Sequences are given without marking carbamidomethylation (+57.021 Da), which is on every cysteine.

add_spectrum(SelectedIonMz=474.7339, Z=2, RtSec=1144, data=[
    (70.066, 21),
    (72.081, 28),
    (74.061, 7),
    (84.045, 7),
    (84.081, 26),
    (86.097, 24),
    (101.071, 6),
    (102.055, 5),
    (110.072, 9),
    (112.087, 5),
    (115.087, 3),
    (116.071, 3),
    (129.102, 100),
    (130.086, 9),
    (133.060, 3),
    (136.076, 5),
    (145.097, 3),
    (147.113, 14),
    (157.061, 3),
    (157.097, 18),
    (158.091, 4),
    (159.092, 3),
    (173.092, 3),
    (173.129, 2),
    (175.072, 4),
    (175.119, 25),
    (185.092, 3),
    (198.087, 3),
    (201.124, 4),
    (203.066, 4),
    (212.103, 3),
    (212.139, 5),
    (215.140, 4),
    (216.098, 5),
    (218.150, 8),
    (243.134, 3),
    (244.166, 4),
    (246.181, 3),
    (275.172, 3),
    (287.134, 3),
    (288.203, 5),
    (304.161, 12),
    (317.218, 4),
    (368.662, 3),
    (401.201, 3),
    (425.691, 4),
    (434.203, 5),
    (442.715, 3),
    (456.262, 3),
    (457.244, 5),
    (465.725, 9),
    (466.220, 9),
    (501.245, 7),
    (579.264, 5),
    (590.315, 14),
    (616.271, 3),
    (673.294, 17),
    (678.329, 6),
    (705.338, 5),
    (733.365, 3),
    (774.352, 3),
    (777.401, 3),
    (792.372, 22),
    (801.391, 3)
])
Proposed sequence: QSWKDER
Certainty: 0.45
Competing matches: none in contention
Observed mass: 947.453 Da
Annotation: 84.081 immonium K-NH3, 175.119 y1+, 304.161 y2+, 466.220 prec-NH3++, 465.725 prec-H2O++, 84.045 immonium E-H2O, 101.071 a1+, 102.055 immonium E, 112.087 immonium R-NH3, 216.098 b2+, 158.091 y1-NH3+, 287.134 y2-NH3+, 159.092 immonium W, 733.365 y5+, 198.087 b2-H2O+, 774.352 b6+

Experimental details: The sample analysed here came from Mus musculus. The sample: material: whole brain; genotype: wild type (Grb2 fl/fl control). Peptides were generated by digestion with trypsin. Tandem mass spectra were obtained on Q Exactive Plus by means of HCD fragmentation.